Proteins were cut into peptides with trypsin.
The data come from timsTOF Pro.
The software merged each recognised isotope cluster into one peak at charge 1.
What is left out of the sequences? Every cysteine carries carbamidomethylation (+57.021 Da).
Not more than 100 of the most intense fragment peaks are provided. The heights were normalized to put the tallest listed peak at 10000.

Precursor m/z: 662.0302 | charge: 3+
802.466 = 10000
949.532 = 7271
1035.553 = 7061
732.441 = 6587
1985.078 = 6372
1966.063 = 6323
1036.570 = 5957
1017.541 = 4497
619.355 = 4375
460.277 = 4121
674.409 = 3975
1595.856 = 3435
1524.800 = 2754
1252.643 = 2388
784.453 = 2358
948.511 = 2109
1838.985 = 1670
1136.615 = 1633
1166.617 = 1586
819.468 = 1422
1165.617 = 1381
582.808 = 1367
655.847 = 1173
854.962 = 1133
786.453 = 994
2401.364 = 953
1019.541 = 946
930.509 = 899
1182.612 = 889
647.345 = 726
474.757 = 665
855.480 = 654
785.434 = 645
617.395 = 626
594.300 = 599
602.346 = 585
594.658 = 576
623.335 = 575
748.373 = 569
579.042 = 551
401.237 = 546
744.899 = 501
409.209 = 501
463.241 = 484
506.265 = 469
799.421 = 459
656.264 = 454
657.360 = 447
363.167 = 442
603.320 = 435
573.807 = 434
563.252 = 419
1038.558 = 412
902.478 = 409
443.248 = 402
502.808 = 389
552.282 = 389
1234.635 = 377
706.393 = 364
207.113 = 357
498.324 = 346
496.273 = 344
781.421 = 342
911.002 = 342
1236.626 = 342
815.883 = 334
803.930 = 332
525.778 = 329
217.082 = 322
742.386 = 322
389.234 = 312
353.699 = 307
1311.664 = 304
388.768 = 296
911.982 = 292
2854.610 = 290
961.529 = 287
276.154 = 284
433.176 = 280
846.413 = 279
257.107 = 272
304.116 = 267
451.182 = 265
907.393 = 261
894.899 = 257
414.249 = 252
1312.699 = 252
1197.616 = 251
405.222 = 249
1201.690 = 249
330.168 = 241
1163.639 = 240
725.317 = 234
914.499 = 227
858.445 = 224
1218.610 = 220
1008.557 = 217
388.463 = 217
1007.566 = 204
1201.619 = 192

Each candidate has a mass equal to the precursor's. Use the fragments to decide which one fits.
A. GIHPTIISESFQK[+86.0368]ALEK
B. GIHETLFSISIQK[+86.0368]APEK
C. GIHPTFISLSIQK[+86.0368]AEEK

It's A: GIHPTIISESFQK[+86.0368]ALEK.

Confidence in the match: fairly confident, 90%
Fragment annotation:
802.466: y6
949.532: y7
1035.553: b10
732.441: b7
1036.570: y8
1017.541: b10-H2O
619.355: b6
460.277: y4
674.409: y5
1595.856: b14
1524.800: b13
1252.643: y10
784.453: y6-H2O
948.511: b9
1166.617: y9+i
819.468: b8
1165.617: y9
582.808: b11-H2O^2
655.847: b12^2
854.962: b15^2
1019.541: y8-NH3
930.509: b9-H2O
1182.612: b11
474.757: b9^2
785.434: y6-NH3
401.237: b8-H2O^2
506.265: b5
363.167: int SFQ
443.248: y4-NH3
1234.635: y10-H2O
781.421: y13-H2O^2
217.082: int SE
389.234: y3
276.154: y2
304.116: int SES
451.182: int SESF
405.222: b4
330.168: int ISE